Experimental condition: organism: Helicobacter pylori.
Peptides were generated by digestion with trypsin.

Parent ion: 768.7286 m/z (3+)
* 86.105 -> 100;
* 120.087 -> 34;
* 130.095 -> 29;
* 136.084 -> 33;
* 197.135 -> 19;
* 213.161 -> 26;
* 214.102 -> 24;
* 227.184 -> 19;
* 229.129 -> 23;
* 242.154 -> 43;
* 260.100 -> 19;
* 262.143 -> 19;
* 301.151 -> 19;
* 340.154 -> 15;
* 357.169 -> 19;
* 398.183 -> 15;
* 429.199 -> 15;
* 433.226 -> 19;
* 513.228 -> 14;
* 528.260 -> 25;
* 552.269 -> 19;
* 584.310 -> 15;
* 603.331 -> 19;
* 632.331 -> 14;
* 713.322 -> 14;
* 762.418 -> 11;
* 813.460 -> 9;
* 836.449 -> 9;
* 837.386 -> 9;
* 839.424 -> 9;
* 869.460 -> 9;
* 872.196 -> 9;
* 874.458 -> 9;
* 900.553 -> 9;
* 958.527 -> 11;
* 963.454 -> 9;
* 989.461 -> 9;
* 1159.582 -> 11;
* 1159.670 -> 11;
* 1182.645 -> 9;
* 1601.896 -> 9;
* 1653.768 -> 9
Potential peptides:
1. IQLDM[Oxidation]VSWGVGSDLLADIIDK (confidence 90%)
Modifications: oxidation on M5
Calculated monoisotopic mass: 2303.1719 Da
Precursor mass error: -3.4 ppm
Share of listed intensity explained: 12%
Cleavages seen: 4 of 20
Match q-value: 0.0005
Residues whose order the peaks leave open: I1-Q2, L3-D13, L14-A16, D17-I19, D20-K21
Fragment assignments: b2 = 242.154, y2 = 262.143, y5 = 603.331, y8 = 900.553